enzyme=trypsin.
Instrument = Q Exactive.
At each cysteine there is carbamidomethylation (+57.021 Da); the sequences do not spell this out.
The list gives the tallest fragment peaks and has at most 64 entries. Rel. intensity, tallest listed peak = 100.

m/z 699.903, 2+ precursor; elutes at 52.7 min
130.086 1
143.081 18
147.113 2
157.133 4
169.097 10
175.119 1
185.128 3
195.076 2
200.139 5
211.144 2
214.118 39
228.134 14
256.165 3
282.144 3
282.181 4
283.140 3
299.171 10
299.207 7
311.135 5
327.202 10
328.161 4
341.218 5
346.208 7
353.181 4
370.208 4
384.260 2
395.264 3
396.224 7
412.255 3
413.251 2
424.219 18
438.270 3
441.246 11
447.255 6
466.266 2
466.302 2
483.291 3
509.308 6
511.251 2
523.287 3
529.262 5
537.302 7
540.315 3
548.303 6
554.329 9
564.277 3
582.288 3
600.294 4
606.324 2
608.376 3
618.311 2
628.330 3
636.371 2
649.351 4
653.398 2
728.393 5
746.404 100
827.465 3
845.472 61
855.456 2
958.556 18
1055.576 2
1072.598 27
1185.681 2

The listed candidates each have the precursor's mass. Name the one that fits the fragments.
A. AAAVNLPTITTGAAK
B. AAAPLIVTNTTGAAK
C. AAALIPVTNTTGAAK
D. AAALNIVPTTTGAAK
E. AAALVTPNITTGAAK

D: AAALNIVPTTTGAAK. b and y ions matched: 8 for A, 7 for B, 9 for C, 16 for D and 9 for E.

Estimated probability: 99%
Identified fragments:
y1-NH3: 130.09
b2: 143.08
y1: 147.11
internal AL-CO: 157.13
internal AL: 185.13
y2-H2O: 200.14
b3: 214.12
internal LN: 228.13
internal AAL: 256.17
internal ALN: 299.17
a4: 299.21
b4: 327.20
internal LNI: 341.22
y4: 346.21
internal AALN: 370.21
internal ALNI: 412.26
a5: 413.25
b5-NH3: 424.22
b5: 441.25
y5: 447.26
internal PTTTGA: 529.26
b6-NH3: 537.30
y6: 548.30
b6: 554.33
b7-NH3: 636.37
y7: 649.35
b7: 653.40
y8-H2O: 728.39
y8: 746.40
y9-H2O: 827.47
y9: 845.47
y10: 958.56
y11-NH3: 1055.58
y11: 1072.60
y12: 1185.68